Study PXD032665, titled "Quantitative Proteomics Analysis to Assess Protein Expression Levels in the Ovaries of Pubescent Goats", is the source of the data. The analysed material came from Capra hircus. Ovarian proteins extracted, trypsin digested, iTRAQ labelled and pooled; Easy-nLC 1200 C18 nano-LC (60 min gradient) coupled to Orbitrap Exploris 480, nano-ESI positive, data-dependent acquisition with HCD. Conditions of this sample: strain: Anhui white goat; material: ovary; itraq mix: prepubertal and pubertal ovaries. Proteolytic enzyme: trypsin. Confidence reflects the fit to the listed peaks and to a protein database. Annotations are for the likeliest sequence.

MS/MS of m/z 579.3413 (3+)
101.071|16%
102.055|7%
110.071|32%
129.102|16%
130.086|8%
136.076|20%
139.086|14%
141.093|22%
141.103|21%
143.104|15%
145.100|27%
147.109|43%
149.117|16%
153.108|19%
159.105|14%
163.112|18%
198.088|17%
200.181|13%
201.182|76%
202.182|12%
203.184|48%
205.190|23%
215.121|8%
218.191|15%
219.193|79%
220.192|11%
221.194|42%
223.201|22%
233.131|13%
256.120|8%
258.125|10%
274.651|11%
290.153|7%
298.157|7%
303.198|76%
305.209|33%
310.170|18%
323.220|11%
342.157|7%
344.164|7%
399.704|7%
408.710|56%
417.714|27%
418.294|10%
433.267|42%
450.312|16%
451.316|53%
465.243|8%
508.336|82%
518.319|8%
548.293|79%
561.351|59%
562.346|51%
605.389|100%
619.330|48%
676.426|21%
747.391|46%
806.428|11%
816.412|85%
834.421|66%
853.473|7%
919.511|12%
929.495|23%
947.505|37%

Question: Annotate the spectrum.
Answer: 451.316 -> y(1) +K(itraq8), 508.336 -> y(2) +G, 605.389 -> y(3) +P, 303.198 -> y(3)(2+), 676.426 -> y(4) +A, 433.267 -> b(1) +(itraq8)-Q, 548.293 -> b(2) +D, 619.330 -> b(3) +A, 747.391 -> b(4) +Q, 834.421 -> b(5) +S, 947.505 -> b(6) +L, 816.412 -> b(5)-H2O, 929.495 -> b(6)-H2O, 806.428 -> a(5), 919.511 -> a(6), 101.071 -> immonium Q, 305.209 -> whole tag

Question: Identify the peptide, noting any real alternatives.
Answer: (itraq8)-QDAQSLLAPGK(itraq8) [firm, 99%]

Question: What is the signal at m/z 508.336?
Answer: Assignment for m/z 508.336: y(2), i.e. the last 2 residues (GK), charge 1+.

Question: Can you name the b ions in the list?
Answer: b1, b2, b3, b4, b5 and b6.